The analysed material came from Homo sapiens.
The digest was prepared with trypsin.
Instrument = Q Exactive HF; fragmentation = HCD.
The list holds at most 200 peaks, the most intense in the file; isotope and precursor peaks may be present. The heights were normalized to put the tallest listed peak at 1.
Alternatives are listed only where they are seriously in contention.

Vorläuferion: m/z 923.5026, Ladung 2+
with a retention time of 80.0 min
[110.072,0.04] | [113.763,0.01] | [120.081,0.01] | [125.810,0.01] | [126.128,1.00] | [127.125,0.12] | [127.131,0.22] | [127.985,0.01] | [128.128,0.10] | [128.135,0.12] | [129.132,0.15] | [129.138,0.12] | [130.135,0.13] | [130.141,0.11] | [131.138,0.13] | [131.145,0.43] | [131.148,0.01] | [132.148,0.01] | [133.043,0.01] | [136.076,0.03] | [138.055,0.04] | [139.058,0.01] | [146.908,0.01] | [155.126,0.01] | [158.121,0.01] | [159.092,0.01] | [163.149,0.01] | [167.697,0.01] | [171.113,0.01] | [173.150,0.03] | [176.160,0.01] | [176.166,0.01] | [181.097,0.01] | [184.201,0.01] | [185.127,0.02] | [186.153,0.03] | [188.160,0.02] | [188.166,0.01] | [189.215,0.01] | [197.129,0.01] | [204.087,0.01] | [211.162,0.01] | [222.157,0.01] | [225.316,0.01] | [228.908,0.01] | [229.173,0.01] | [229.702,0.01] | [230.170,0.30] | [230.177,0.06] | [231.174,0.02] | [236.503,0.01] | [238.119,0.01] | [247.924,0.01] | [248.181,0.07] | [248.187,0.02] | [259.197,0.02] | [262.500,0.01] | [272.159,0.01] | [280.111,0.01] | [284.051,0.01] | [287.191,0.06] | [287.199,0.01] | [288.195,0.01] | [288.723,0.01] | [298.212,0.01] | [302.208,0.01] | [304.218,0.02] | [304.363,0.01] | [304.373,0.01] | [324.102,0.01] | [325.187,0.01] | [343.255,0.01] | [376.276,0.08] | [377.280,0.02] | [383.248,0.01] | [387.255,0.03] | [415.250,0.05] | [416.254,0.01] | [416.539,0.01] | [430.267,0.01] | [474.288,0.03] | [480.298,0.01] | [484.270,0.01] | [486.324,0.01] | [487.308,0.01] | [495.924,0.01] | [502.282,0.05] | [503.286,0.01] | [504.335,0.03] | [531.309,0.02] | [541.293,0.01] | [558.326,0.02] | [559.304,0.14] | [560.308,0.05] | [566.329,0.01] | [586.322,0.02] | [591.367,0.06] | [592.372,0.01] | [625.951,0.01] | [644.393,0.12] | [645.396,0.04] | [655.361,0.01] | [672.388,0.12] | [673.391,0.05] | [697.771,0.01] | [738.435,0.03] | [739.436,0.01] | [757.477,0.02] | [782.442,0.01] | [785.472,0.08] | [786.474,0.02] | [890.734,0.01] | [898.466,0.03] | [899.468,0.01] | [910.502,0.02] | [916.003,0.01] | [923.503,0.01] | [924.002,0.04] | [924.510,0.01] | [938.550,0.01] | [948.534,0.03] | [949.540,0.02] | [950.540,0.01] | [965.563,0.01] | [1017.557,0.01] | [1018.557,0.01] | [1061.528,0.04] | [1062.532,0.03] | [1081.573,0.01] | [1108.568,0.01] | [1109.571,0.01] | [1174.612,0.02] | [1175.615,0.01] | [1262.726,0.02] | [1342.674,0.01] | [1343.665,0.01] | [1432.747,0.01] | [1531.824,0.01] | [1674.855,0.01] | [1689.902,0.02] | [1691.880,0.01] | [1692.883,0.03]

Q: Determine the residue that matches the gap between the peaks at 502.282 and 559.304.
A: The difference is 57.022, which corresponds to glycine (G), residue mass 57.021.

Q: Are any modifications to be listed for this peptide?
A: Yes; a TMT 6/10/11-plex tag on the N-terminus, carbamidomethylation on C8 and a TMT 6/10/11-plex tag on K12.

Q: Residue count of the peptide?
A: 12 residues in total.

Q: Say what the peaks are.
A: 120.08 = Imm-F | 126.13 = reporter | 127.13 = reporter | 127.13 = reporter | 128.13 = reporter | 128.14 = reporter | 129.13 = reporter | 129.14 = reporter | 130.14 = reporter | 130.14 = reporter | 131.14 = reporter | 131.15 = reporter | 131.15 = reporter | 132.15 = reporter 13C | 133.04 = Imm-C(cam) | 136.08 = Imm-Y | 171.11 = internal GI | 230.17 = tag ion | 231.17 = tag ion 13C | 259.20 = a1 | 287.19 = b1 | 288.20 = b1 13C | 324.10 = internal YC[Carbamidomethyl] | 376.28 = y1 | 377.28 = y1 13C | 387.26 = a2 | 415.25 = b2 | 416.25 = b2 13C | 474.29 = a3 | 484.27 = b3-H2O | 486.32 = y2-H2O | 487.31 = y2-NH3 | 502.28 = b3 | 503.29 = b3 13C | 504.34 = y2 | 531.31 = a4 | 541.29 = b4-H2O | 559.30 = b4 | 560.31 = b4 13C | 591.37 = y3 | 592.37 = y3 13C | 644.39 = a5 | 645.40 = a5 13C | 655.36 = b5-NH3 | 672.39 = b5 | 673.39 = b5 13C | 738.44 = y4 | 739.44 = y4 13C | 757.48 = a6 | 785.47 = b6 | 786.47 = b6 13C | 898.47 = y5 | 899.47 = y5 13C | 923.50 = p++ | 948.53 = b7 | 949.54 = b7 13C | 950.54 = b7 13C2 | 1061.53 = y6 | 1062.53 = y6 13C | 1108.57 = b8 | 1109.57 = b8 13C | 1174.61 = y7 | 1175.62 = y7 13C | 1342.67 = b10

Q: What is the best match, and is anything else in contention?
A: [TMT6plex]-GQSGIIYC[Carbamidomethyl]FSQK[TMT6plex]
Confidence: 0.99

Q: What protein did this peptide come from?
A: ATP-dependent DNA helicase Q1 (RECQL, P46063), residues 314 to 325.

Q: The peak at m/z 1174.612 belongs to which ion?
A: Peak at m/z 1174.612, assigned y7: the last 7 residues (IYCFSQK), charge 1+.